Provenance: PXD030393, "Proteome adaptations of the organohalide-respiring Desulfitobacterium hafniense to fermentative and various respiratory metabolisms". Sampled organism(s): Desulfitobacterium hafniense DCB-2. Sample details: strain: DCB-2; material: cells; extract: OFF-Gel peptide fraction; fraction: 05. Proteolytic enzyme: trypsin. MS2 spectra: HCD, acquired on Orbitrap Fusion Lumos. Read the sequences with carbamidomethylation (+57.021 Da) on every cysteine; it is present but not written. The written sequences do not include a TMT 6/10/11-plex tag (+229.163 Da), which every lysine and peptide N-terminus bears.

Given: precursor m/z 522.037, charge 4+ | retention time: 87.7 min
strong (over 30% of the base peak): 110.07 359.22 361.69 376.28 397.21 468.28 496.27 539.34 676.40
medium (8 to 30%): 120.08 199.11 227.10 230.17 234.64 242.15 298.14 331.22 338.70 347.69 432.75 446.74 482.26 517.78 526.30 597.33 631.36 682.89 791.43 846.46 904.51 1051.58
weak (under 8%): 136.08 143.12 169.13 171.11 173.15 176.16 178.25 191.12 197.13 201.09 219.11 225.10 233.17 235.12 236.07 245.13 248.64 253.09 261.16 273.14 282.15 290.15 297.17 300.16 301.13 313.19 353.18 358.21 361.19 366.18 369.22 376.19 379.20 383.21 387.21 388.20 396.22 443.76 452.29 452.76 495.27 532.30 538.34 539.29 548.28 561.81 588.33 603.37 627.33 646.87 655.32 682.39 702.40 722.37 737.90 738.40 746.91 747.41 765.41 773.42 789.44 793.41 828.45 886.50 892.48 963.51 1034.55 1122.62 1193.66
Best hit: EHPEAVAAFLDHYK, 99%
Modifications: only the fixed ones
Elemental formula: C91[13C]8H147N21[15N]2O26
Calculated mass: 2084.1097 Da
Intensity explained: 88%
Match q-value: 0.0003
Organism: Desulfitobacterium hafniense
Neutral mass: 2084.119 Da
Residues whose order the peaks leave open: none
Marked peaks:
- 110.07: imm. H
- 120.08: imm. F
- 136.08: imm. Y
- 143.12: internal AV-CO
- 171.11: internal AV
- 191.12: internal AF-CO
- 199.11: internal PE-CO
- 201.09: internal EA
- 219.11: internal AF
- 225.10: internal DH-CO
- 227.10: internal PE
- 230.17: cleaved tag
- 233.17: internal FL-CO
- 235.12: internal HP
- 242.15: internal AVA
- 248.64: b2++
- 253.09: internal DH
- 261.16: internal FL
- 273.14: internal HY-CO
- 282.15: internal EAV-H2O
- 290.15: internal AAF
- 297.17: b3++
- 298.14: internal PEA
- 300.16: internal EAV
- 301.13: internal HY
- 313.19: internal AVAA
- 331.22: a1
- 338.70: y3++
- 359.22: b1
- 361.69: b4++
- 366.18: internal LDH
- 376.19: internal FLD
- 376.28: y1
- 387.21: y4-H2O++
- 388.20: b5-H2O++
- 396.22: y4++
- 397.21: b5++
- 443.76: y5-H2O++
- 446.74: b6++
- 452.76: y5++
- 468.28: a2
- 482.26: b7++
- 496.27: b2
- 517.78: b8++
- 526.30: y6++
- 539.29: internal PEAVAA
- 539.34: y2
- 561.81: y7++
- 588.33: y8-H2O++
- 597.33: y8++
- 646.87: y9++
- 676.40: y3
- 682.39: y10++
- 682.89: y10++ 13C
- 722.37: b4
- 737.90: y11-H2O++
- 738.40: y11-H2O++ 13C
- 746.91: y11++
- 747.41: y11++ 13C
- 765.41: a5
- 773.42: y4-H2O
- 791.43: y4
- 793.41: b5
- 886.50: y5-H2O
- 892.48: b6
- 904.51: y5
- 963.51: b7
- 1034.55: b8
- 1051.58: y6
- 1122.62: y7
- 1193.66: y8